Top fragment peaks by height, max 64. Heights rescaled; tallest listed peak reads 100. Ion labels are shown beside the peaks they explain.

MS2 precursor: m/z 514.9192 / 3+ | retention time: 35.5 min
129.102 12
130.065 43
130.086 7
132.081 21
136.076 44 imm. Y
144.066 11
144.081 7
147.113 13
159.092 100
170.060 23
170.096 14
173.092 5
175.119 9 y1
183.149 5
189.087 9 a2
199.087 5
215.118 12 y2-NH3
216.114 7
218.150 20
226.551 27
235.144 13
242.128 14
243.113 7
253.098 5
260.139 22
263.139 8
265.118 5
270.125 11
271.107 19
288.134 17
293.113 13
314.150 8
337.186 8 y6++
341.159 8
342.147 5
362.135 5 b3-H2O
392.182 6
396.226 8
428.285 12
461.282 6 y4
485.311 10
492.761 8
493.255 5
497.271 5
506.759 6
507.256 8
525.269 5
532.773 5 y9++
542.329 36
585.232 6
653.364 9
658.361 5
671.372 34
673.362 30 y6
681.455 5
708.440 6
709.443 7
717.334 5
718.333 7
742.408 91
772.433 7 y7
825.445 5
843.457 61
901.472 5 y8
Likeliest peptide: DTYVYEVPDKTGR (90%)
Formula: C68H103N17O24 | Calculated monoisotopic mass: 1541.7362 Da | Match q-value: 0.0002 | Protein match: 2-isopropylmalate synthase (FOMPIDRAFT_1025911, S8F006)
Likely co-fragmented peptide: WTAEGGPLAK, 2+, precursor 515.27. Ions: y1 147.113, y2 218.150, b2 288.134, y4 428.285, y5 485.311, y6 542.329, y7 671.372, y8 742.408, y9 843.457

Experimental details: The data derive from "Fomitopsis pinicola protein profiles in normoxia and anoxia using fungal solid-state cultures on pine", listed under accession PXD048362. The specimen is from Fomitopsis pinicola. Digestion: trypsin. Instrument used: Orbitrap Exploris 480.